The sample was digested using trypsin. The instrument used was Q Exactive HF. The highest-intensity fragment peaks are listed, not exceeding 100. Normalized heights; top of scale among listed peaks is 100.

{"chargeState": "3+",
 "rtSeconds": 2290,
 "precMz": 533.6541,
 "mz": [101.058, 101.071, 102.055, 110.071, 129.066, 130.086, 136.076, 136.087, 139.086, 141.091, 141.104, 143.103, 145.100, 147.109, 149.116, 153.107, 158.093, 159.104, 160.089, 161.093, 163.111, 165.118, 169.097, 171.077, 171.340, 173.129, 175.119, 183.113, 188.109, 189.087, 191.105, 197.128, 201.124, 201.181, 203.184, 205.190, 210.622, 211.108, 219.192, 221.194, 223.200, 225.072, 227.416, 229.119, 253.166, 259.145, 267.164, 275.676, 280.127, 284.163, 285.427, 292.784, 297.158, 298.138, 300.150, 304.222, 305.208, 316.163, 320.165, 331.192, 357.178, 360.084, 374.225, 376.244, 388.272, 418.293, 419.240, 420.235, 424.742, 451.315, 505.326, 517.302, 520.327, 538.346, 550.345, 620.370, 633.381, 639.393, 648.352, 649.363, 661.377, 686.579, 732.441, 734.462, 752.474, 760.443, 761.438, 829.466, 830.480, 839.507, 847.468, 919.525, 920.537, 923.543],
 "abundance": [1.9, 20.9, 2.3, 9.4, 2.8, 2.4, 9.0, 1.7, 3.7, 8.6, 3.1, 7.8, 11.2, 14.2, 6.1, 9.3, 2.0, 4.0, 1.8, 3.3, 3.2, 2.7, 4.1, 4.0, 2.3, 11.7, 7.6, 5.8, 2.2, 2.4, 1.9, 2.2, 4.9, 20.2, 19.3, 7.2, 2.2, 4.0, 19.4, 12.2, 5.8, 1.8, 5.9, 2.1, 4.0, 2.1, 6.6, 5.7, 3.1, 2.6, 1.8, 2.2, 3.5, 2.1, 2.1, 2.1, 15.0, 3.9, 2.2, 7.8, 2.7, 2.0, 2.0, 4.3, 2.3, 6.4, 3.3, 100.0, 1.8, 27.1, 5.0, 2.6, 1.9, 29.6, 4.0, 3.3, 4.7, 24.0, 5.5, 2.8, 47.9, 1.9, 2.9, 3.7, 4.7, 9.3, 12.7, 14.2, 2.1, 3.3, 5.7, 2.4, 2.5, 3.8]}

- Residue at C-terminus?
  Lysine, K.

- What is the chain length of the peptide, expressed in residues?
  The peptide has 9 residues.

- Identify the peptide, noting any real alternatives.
  [iTRAQ8plex]-N[Deamidated]LQVSLTSK[iTRAQ8plex] - very high, 99%

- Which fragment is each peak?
  * 451.32 = y1
* 538.35 = y2
* 639.39 = y3
* 752.47 = y4
* 839.51 = y5
* 420.24 = b1
* 661.38 = b3
* 760.44 = b4
* 847.47 = b5
* 734.46 = y4-H2O
* 829.47 = b5-H2O
* 505.33 = a2
* 633.38 = a3
* 101.07 = imm(Q)
* 305.21 = cleaved tag

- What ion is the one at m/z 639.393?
  It is y3 at m/z 639.393: the last 3 residues (TSK), charge 1+.